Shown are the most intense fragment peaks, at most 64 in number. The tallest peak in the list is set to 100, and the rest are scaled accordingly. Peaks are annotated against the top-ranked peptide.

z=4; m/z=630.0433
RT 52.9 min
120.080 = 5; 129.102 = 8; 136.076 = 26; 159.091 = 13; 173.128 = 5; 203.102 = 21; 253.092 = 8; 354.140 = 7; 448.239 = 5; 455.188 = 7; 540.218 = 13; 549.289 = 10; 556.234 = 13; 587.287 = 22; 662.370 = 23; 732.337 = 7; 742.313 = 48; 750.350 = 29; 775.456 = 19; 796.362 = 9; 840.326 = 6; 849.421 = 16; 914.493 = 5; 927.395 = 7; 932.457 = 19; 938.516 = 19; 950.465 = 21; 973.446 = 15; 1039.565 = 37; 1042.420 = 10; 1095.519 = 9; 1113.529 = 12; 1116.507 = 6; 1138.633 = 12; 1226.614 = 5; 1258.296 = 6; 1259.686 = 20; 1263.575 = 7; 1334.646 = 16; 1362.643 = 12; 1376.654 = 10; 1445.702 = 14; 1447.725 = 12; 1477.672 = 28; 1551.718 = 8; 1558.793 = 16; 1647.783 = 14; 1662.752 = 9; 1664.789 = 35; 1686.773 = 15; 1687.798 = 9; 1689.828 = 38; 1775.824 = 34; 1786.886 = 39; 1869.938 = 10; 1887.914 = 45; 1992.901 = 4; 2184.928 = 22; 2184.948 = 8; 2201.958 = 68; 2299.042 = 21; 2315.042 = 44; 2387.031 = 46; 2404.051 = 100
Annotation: 203.10 is y2+, 455.19 is y4+, 556.23 is y5+, 742.31 is y6+, 927.40 is y8+, 1042.42 is y9+, 2404.05 is y20+, 1376.65 is b11+, 1647.78 is b14+, 1775.82 is b15+, 2315.04 is b19+, 2387.03 is y20-NH3+, 354.14 is internal THD, 540.22 is internal WTHD, 120.08 is immonium F, 136.08 is immonium Y, 159.09 is immonium W
Likeliest peptide: LPEGEHQYKFFVDGQWTHDPS
Confidence: 90%
Could also be: none in contention
Mods: none; Precursor error: +1.7 ppm; Share of listed intensity explained: 35%; Backbone bonds with an ion: 9 of 20; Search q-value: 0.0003; Protein's organism: Bos taurus

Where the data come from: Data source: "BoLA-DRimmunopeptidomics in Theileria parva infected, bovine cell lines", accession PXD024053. The sample comes from Bos taurus. Cell lysis, BoLA-I depletion then BoLA-DR immunoaffinity capture (ILA-21), acid elution, RP-HPLC fractionation with odd/even pooling; nanoLC-MS/MS on PepMap C18, HCD top20 on Orbitrap Fusion Lumos or Q Exactive HF-X. Undigested sample; no protease applied.